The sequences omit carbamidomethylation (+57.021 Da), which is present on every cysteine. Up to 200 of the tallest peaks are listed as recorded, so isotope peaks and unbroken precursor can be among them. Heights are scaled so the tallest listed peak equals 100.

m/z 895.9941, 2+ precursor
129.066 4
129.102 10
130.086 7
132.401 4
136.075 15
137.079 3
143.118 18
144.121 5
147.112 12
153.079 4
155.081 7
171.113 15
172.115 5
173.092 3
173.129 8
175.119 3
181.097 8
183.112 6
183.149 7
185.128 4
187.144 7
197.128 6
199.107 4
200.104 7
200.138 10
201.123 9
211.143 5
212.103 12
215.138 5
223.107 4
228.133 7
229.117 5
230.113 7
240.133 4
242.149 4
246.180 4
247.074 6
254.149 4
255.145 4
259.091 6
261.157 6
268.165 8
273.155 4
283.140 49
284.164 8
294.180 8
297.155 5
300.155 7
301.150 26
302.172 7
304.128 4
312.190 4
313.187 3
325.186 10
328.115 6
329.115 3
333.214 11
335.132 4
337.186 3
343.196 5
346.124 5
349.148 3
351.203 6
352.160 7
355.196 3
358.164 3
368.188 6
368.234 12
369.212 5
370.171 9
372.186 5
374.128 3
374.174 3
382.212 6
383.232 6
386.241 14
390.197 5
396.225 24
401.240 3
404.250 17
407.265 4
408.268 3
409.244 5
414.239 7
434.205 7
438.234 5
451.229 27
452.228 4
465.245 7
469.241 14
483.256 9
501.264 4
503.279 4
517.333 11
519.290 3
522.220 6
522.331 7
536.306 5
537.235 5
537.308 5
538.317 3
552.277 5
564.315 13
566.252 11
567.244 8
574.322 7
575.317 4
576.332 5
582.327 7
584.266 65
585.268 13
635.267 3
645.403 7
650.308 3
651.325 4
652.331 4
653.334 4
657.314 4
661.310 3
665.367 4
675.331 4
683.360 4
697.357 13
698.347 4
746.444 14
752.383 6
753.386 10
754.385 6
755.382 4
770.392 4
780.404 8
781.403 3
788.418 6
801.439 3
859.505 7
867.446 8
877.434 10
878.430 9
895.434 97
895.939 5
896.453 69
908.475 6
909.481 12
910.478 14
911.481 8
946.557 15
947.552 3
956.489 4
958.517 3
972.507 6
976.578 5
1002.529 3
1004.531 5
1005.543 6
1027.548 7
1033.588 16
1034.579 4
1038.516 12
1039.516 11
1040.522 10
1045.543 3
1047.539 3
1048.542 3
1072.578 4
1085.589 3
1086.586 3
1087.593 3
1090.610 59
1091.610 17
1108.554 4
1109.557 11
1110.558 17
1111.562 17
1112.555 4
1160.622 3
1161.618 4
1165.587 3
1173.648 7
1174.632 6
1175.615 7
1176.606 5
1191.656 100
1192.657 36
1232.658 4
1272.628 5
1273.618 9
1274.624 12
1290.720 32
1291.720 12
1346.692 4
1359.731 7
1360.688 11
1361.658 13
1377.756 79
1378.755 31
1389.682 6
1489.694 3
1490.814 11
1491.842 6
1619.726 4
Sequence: AGATISVTGSSLTQIASVK
Probability correct: 99%
Mods: none; Calculated monoisotopic mass: 1789.9785 Da; Error: -2.7 ppm; Backbone bonds with an ion: 15 of 18; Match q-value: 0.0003; Species: Segatella baroniae; Measured neutral mass: 1789.974 Da
Assigned peaks: 129.07 [b2]; 129.10 [y1-18]; 130.09 [y1-17]; 147.11 [y1]; 155.08 [int(AT-18)]; 173.09 [int(AT)]; 173.13 [int(IS-28)]; 183.11 [int(IS-18)]; 185.13 [int(IA)]; 187.14 [int(TI-28)]; 197.13 [int(TI-18)]; 200.10 [b3]; 201.12 [int(IS)]; 212.10 [int(TQ-18)]; 215.14 [int(TI)]; 230.11 [int(TQ)]; 242.15 [int(QI)]; 246.18 [y2]; 273.16 [a4]; 283.14 [b4-18]; 301.15 [b4]; 302.17 [int(TIS)]; 313.19 [int(QIA)]; 325.19 [int(LTQ-18)]; 333.21 [y3]; 343.20 [int(LTQ)]; 386.24 [y4-18]; 396.23 [b5-18]; 401.24 [int(TISV)]; 404.25 [y4]; 414.24 [b5]; 483.26 [b6-18]; 501.26 [b6]; 517.33 [y5]; 582.33 [b7-18]; 746.44 [y7]; 946.56 [y9]; 947.55 [y9 M+1]; 1027.55 [b12-18]; 1033.59 [y10]; 1045.54 [b12]; 1090.61 [y11]; 1091.61 [y11 M+1]; 1173.65 [y12-18]; 1174.63 [y12-17]; 1191.66 [y12]; 1192.66 [y12 M+1]; 1290.72 [y13]; 1291.72 [y13 M+1]; 1359.73 [y14-18]; 1377.76 [y14]; 1378.76 [y14 M+1]

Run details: The specimen is from Segatella baroniae B14. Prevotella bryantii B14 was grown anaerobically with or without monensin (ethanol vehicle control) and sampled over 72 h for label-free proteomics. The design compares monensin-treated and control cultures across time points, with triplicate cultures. Sample details: strain: B14; material: cells; medium: M2-B. The sample was digested using trypsin. Instrument: Q Exactive HF, HCD.